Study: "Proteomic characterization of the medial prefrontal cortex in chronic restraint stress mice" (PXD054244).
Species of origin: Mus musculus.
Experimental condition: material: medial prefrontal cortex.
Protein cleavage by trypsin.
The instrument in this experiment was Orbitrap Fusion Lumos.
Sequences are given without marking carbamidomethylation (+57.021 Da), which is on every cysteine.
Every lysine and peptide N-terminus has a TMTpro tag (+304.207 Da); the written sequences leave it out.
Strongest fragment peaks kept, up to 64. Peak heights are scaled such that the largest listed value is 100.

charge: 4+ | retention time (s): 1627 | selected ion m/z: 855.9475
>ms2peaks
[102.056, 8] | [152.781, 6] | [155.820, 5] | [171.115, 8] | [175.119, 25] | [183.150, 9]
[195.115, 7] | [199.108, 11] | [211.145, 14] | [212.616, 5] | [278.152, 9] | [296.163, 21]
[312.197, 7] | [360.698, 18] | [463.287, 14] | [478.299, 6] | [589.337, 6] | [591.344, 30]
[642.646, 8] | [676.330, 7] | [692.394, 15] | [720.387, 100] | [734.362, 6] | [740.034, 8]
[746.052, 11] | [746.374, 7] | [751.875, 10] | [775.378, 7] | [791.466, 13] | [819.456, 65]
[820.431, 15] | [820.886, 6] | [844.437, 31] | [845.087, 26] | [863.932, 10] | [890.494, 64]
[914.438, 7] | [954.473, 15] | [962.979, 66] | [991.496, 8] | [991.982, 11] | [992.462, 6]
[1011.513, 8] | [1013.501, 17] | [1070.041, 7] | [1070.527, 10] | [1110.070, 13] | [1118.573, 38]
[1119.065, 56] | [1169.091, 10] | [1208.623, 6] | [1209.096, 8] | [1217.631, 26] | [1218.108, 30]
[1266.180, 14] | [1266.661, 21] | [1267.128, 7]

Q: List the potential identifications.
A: GTQEVAPPTPLTPTSHTANTSPRPVSGMER
Posterior probability: 0.99
Not ruled out: n/a

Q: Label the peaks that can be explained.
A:
  102.056 imm. E
  171.115 int(VA)
  175.119 y1
  183.150 int(PL-CO)
  195.115 int(PP)
  199.108 int(PT)
  211.145 int(PL)
  278.152 int(PPT-H2O)
  296.163 int(PPT)
  463.287 b2
  591.344 b3
  692.394 a4
  720.387 b4
  746.052 y21^3
  751.875 y14^2
  775.378 y7
  791.466 a5
  819.456 b5
  844.437 y24^3
  863.932 y16^2
  890.494 b6
  914.438 y17^2
  954.473 y18-NH3^2
  962.979 y18^2
  1011.513 y9-NH3
  1013.501 y19^2
  1070.041 y20^2
  1110.070 y21-NH3^2
  1118.573 y21^2
  1119.065 y21^2 13C
  1169.091 y22^2
  1208.623 y23-H2O^2
  1209.096 y23-NH3^2
  1217.631 y23^2